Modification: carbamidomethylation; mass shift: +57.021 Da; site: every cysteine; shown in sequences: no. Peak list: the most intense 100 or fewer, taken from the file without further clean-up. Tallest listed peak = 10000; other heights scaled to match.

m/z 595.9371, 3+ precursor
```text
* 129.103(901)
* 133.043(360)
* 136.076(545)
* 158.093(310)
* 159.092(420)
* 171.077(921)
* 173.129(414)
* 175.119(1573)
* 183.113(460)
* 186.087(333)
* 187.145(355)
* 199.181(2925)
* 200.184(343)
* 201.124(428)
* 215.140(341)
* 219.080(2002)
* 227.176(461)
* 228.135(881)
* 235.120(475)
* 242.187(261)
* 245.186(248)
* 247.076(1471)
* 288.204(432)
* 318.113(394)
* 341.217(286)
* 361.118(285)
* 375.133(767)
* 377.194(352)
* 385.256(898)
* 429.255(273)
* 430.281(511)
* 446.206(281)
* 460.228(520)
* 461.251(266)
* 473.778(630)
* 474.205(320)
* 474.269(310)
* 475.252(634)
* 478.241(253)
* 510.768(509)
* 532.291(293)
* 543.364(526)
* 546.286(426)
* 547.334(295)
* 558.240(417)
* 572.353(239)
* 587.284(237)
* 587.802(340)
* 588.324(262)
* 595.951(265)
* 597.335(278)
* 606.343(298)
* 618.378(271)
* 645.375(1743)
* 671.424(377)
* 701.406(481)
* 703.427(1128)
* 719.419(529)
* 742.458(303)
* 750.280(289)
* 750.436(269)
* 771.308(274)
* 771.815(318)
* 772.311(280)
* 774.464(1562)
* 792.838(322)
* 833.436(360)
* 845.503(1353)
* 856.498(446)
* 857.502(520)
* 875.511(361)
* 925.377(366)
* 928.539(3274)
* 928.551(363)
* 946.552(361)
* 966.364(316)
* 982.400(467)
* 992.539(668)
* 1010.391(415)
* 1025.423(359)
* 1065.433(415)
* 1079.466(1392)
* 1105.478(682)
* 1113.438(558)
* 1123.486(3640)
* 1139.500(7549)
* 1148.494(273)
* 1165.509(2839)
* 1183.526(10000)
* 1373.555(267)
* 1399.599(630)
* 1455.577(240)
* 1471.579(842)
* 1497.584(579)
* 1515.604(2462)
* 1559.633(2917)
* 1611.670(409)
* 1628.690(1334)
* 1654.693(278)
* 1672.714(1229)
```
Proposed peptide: IICTDPNTGMPYPLR and a calcium ion in place of two protons (+37.947 Da), position not fixed by the fragments
Match confidence: highly likely
Taxon: Sordaria macrospora
Explained peaks: 133.043 Imm-C(cam) | 136.076 Imm-Y | 158.093 y1-NH3 | 175.119 y1 | 199.181 a2 | 200.184 a2 M+1 | 227.176 b2 | 288.204 y2 | 385.256 y3 | 558.240 y14³⁺ | 645.375 y5 | 771.308 y13-H2O²⁺ | 771.815 y13-H2O²⁺ M+1 | 772.311 y13-H2O²⁺ M+2 | 833.436 y7 | 982.400 a9 | 1010.391 b9 | 1399.599 y12 | 1559.633 y13 | 1654.693 y14-H2O | 1672.714 y14

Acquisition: Derived from Sordaria macrospora. Experimental condition: material: mycelium; medium: Sordaria Westergaard's medium with 50 nM biotin and 40 mg/L arginine; time: 4 days growth; treatment: biotin boost 10 µM, 30 min; extract: biotin affinity purification (Strep-Tactin). Enzyme: trypsin. MS used: Q Exactive HF. Processing: isotope clusters collapsed and converted to charge 1; other peaks left as measured.